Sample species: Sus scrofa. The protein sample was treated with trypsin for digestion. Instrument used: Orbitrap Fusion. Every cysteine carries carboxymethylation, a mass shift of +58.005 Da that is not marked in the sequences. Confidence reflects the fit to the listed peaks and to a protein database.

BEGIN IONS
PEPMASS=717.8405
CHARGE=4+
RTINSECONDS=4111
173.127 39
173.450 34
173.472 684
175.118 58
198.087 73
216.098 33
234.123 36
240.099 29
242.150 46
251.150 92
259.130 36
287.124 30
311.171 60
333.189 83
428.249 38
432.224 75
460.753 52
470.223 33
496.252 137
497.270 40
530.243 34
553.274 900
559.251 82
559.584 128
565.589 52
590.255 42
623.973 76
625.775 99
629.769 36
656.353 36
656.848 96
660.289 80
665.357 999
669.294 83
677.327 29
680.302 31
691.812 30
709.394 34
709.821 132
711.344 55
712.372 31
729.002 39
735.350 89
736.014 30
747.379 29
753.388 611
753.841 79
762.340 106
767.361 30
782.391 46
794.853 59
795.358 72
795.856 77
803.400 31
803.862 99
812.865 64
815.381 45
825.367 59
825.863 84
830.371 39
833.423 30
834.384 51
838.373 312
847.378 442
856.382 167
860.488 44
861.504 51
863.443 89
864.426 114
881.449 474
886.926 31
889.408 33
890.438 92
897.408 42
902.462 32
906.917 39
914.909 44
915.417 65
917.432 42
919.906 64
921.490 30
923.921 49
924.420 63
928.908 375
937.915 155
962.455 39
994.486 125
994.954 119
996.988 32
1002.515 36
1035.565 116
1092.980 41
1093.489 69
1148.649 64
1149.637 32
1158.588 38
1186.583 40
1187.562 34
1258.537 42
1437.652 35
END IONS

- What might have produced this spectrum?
  LHCLQNHM(+15.99)QASVSTSYLQSLGYSAR
Certainty: secure, 99%

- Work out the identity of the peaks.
  m/z 175.118: y1
m/z 333.189: y3
m/z 496.252: y4
m/z 553.274: y5
m/z 753.388: y7
m/z 881.449: y8
m/z 251.150: b2
m/z 590.255: b9^2
m/z 625.775: b10^2
m/z 669.294: b11^2
m/z 762.340: b13^2
m/z 812.865: b14^2
m/z 856.382: b15^2
m/z 937.915: b16^2
m/z 863.443: y8-H2O
m/z 864.426: y8-NH3
m/z 432.224: y8-H2O^2
m/z 660.289: b11-H2O^2
m/z 709.821: b12-H2O^2
m/z 803.862: b14-H2O^2
m/z 847.378: b15-H2O^2
m/z 928.908: b16-H2O^2
m/z 1093.489: b19-NH3^2
m/z 198.087: QS-H2O internal
m/z 216.098: QS internal
m/z 242.150: LQ internal

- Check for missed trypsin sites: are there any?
  None present.

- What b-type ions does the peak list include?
  b2, b9, b10, b11, b13, b14, b15 and b16.

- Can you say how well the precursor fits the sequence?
  We calculate m/z 717.8405, so the error is -0.1 ppm.

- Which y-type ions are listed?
  y1, y3, y4, y5, y7 and y8.